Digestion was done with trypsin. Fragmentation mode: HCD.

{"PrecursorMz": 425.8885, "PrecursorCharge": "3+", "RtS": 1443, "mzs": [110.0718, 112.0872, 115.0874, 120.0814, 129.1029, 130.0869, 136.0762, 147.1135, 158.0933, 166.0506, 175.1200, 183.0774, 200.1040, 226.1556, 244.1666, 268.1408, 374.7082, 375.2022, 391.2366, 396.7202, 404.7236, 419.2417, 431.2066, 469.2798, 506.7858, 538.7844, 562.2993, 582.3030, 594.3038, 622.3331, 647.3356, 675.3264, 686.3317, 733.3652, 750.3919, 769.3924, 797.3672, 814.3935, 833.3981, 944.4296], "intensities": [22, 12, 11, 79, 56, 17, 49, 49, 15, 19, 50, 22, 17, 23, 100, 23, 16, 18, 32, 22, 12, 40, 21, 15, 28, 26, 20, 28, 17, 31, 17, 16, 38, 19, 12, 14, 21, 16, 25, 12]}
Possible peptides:
1. AQGRPM(+15.99)IDFPK, fairly confident
Modified residues: oxidation on M6; Theoretical neutral mass: 1274.6441 Da; Mass error: -0.4 ppm; Share of listed intensity explained: 44%; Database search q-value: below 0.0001; Residues the ladder does not order: A1-Q2, G3-D8
Fragment annotation: [(147.1135, "y1"), (244.1666, "y2"), (391.2366, "y3"), (538.7844, "y9²⁺"), (200.1040, "b2"), (129.1029, "y1-H2O"), (130.0869, "y1-NH3"), (226.1556, "y2-H2O"), (506.7858, "y9-CH4SO²⁺"), (594.3038, "y10-NH3²⁺"), (183.0774, "b2-NH3"), (112.0872, "imm. R-NH3"), (120.0814, "imm. F")]